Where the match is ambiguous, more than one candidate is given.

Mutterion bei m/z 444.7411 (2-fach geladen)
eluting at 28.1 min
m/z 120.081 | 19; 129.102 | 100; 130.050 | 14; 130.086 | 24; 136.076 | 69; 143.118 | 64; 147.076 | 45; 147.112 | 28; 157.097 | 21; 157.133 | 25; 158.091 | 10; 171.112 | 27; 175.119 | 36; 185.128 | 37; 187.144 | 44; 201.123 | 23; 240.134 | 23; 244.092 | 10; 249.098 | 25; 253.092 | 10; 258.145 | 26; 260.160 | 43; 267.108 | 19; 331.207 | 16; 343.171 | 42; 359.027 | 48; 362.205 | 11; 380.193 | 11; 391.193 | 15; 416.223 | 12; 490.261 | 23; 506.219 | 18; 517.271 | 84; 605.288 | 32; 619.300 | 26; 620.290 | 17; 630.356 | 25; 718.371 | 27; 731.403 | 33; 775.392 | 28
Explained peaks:
| m/z | ion |
|---|---|
| 175.119 | y1 +R |
| 391.193 | y3 +SE |
| 506.219 | y4 +D |
| 619.300 | y5 +I |
| 718.371 | y6 +V |
| 775.392 | y7 +G |
| 171.112 | b2 +LG |
| 158.091 | y1-NH3 |
| 143.118 | a2 |
Potential peptides:
  LGVIDSER (99%)
PTMs: none | Molecular formula: C37H65N11O14 | Monoisotopic mass: 887.4712 Da | Intensity explained: 21% | Cleavages seen: 6 of 7 | Taxon: Mus musculus | Stretches of unproven order: S6-E7
Another precursor seems to contribute: GVTIGEGVR (2+, m/z 444.25): b2 157.097, b3 258.145, y3 331.207, y5 517.271, y6 630.356, y7 731.403

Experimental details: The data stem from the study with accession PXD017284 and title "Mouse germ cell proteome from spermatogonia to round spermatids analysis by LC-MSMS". The origin of the sample is Mus musculus. Experimental condition: material: male germ cells; time: round spermatids; fraction: fraction 1. The digest was prepared with trypsin. MS/MS on Q Exactive HF, fragmentation by HCD.